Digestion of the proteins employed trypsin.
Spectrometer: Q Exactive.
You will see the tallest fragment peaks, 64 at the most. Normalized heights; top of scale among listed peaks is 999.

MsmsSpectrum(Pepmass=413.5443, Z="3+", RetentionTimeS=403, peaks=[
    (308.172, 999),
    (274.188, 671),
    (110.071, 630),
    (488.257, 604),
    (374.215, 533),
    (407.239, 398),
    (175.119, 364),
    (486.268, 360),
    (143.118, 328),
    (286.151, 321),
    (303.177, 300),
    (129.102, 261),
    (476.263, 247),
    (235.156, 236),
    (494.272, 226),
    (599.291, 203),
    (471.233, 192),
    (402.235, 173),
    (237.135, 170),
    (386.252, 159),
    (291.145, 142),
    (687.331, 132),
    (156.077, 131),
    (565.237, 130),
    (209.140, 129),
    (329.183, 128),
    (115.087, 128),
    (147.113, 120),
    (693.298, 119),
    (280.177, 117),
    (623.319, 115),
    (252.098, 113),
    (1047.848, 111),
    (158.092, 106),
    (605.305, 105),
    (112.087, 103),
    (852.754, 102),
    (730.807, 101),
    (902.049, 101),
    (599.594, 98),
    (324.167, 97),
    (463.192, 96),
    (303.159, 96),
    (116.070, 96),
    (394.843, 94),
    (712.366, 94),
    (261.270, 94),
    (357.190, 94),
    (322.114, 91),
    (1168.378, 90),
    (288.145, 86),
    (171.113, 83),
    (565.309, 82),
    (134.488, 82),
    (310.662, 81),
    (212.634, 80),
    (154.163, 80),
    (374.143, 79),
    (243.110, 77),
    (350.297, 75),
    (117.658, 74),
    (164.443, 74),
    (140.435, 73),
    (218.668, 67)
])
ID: (+57.02)-LHVSEQNAQR
Reliability: 75%
Other candidates: LH(+57.02)VSEQNAQR [15%]
Fragment annotation for the first candidate:
- b2, 308.172
- immonium H, 110.071
- y4, 488.257
- y3, 374.215
- b3, 407.239
- y1, 175.119
- a1, 143.118
- y2-NH3, 286.151
- y2, 303.177
- b4-H2O, 476.263
- b4, 494.272
- y5-NH3, 599.291
- y4-NH3, 471.233
- HV internal, 237.135
- HV-CO internal, 209.140
- a2, 280.177
- b5, 623.319
- y1-NH3, 158.092
- b5-H2O, 605.305
- immonium R-NH3, 112.087
- HVS internal, 324.167
- b5-H2O^2+, 303.159
- y3-NH3, 357.190
- b1, 171.113
- QN internal, 243.110